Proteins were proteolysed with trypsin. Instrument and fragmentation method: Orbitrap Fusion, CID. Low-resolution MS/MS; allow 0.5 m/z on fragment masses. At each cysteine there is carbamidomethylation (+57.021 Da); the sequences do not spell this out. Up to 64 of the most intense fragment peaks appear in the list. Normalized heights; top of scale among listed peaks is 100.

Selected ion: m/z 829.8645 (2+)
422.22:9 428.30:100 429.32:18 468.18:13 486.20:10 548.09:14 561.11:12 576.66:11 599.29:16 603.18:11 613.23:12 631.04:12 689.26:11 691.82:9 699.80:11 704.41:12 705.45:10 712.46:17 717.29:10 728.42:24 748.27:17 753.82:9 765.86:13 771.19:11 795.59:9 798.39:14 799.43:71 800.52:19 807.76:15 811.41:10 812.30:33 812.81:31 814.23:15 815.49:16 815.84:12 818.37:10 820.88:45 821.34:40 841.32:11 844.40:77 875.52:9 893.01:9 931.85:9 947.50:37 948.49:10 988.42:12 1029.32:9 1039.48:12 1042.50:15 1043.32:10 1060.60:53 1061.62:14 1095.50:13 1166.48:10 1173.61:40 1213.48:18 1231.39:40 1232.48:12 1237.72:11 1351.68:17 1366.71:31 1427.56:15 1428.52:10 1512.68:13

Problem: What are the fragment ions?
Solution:
| m/z | ion |
|---|---|
| 428.30 | y4 |
| 613.23 | y6 +GQ |
| 728.42 | y7 +D |
| 1351.68 | y12 |
| 717.29 | b5 |
| 818.37 | b6 +T |
| 1231.39 | b10 |
| 1427.56 | b12 +PV |
| 1213.48 | b10-18 |
| 689.26 | a5 |
| 820.88 | p-18^2 |
| 429.32 | y4+i |
| 1232.48 | b10+i |
| 1428.52 | b12+i |

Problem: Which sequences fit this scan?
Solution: CFFDM[Oxidation]TIDGQPVGR
Posterior probability: 99%

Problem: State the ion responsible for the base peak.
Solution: m/z 428.30 is due to y4, that is, the last 4 residues (PVGR), charge 1+.

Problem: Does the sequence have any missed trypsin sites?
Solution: The peptide contains none.